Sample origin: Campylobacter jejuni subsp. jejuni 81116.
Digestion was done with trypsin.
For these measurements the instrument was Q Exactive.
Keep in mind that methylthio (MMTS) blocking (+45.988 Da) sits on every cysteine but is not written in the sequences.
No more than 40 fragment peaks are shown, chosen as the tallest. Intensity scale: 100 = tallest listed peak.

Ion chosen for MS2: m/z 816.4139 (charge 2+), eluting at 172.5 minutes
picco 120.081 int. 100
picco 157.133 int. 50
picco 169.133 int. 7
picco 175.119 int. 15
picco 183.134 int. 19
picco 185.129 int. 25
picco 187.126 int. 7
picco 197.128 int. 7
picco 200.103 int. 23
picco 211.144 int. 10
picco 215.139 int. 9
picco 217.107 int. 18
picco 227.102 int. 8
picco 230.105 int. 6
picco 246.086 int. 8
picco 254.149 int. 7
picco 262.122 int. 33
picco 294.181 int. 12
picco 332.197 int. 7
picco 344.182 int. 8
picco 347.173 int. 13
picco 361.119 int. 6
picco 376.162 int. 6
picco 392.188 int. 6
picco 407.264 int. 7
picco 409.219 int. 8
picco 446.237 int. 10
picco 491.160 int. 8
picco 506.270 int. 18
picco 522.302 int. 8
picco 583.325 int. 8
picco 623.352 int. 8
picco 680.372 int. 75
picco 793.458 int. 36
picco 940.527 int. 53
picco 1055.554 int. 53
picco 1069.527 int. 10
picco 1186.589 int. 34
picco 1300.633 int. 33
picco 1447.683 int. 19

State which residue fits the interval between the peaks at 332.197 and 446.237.
The gap comes to 114.040. The residue that fits is asparagine (N), residue mass 114.043.

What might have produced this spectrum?
AIFNMDFIGTLFSR
How sure: secure
Could also be: none found

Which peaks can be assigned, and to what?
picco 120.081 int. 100 [imm F]
picco 157.133 int. 50 [a2]
picco 169.133 int. 7 [?]
picco 175.119 int. 15 [y1]
picco 183.134 int. 19 [?]
picco 185.129 int. 25 [b2]
picco 187.126 int. 7 [?]
picco 197.128 int. 7 [internal-TL-18]
picco 200.103 int. 23 [?]
picco 211.144 int. 10 [?]
picco 215.139 int. 9 [internal-TL]
picco 217.107 int. 18 [?]
picco 227.102 int. 8 [?]
picco 230.105 int. 6 [?]
picco 246.086 int. 8 [?]
picco 254.149 int. 7 [?]
picco 262.122 int. 33 [?]
picco 294.181 int. 12 [?]
picco 332.197 int. 7 [b3]
picco 344.182 int. 8 [?]
picco 347.173 int. 13 [?]
picco 361.119 int. 6 [internal-NMD]
picco 376.162 int. 6 [?]
picco 392.188 int. 6 [y3-17]
picco 407.264 int. 7 [?]
picco 409.219 int. 8 [y3]
picco 446.237 int. 10 [b4]
picco 491.160 int. 8 [?]
picco 506.270 int. 18 [?]
picco 522.302 int. 8 [y4]
picco 583.325 int. 8 [?]
picco 623.352 int. 8 [y5]
picco 680.372 int. 75 [y6]
picco 793.458 int. 36 [y7]
picco 940.527 int. 53 [y8]
picco 1055.554 int. 53 [y9]
picco 1069.527 int. 10 [?]
picco 1186.589 int. 34 [y10]
picco 1300.633 int. 33 [y11]
picco 1447.683 int. 19 [?]